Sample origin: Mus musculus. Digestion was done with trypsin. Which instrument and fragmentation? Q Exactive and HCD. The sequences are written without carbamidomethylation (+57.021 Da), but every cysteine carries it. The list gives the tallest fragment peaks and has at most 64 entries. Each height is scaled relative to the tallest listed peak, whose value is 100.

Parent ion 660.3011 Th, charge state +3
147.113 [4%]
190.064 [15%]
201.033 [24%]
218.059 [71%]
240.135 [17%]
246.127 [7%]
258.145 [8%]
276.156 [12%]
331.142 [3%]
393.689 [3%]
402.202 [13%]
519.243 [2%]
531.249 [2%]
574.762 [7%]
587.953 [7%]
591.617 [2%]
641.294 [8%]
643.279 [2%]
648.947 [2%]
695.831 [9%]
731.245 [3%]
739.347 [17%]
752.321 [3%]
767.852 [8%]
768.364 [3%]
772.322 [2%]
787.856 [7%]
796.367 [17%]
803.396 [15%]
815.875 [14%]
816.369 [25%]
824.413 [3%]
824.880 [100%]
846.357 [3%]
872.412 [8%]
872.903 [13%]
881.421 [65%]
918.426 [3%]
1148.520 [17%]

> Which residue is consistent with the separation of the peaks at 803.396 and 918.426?
Delta = 115.030; match: aspartate (D) (residue mass 115.027).

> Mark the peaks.
824.880 = y13^2 | 218.059 = b2 | 881.421 = y14^2 | 816.369 = y13-NH3^2 | 796.367 = y12^2 | 739.347 = y11^2 | 1148.520 = y9 | 190.064 = a2 | 803.396 = y6 | 815.875 = y13-H2O^2 | 872.903 = y14-NH3^2 | 402.202 = y6^2 | 276.156 = y2 | 695.831 = y10^2 | 258.145 = y2-H2O | 872.412 = y14-H2O^2 | 641.294 = y15^3 | 587.953 = y14^3 | 787.856 = b13^2 | 574.762 = y9^2 | 147.113 = y1 | 918.426 = y7 | 331.142 = b3 | 393.689 = y6-NH3^2 | 519.243 = y4

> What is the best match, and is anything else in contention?
GCLGNSK[GG]TEDQRNEEK
Probability correct: 0.99
Close rivals: none in contention